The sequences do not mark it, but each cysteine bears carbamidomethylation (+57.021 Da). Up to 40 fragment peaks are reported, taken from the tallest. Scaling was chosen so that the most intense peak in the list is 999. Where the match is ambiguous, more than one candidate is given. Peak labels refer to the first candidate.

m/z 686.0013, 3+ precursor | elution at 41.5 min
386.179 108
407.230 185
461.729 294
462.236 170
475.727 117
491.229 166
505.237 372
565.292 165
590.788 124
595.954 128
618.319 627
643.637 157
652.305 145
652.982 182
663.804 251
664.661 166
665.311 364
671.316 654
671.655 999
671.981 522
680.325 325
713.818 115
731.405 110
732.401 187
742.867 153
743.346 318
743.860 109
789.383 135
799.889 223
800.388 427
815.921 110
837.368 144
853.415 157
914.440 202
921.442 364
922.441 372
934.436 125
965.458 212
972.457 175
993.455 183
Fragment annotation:
618.319 → y5
800.388 → y13++
505.237 → y4
680.325 → parent-NH3+++
914.440 → y15++
993.455 → y8
742.867 → y12++
837.368 → b7
475.727 → b8++
731.405 → y6
Plausible peptides:
#1 LDEVDHQILDM[Oxidation]LIDNTR - very high, 99%
Mods: oxidation on M11
Monoisotopic mass: 2054.9943 Da
Precursor error: -5.9 ppm
Matched intensity: 26%
Observed mass: 2054.982 Da
Order not fixed by the main ion series: L1-D2, E3-V4, H6-Q7, D10-M11, D14-R17

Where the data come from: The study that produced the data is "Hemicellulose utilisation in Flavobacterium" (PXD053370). Biological source: Flavobacterium sp. F52. Experimental condition: strain: DSM2064 (UW101); material: whole cells; medium: minimal A medium with glucose. The peptides result from digestion with trypsin. The instrument in this experiment was Orbitrap Fusion.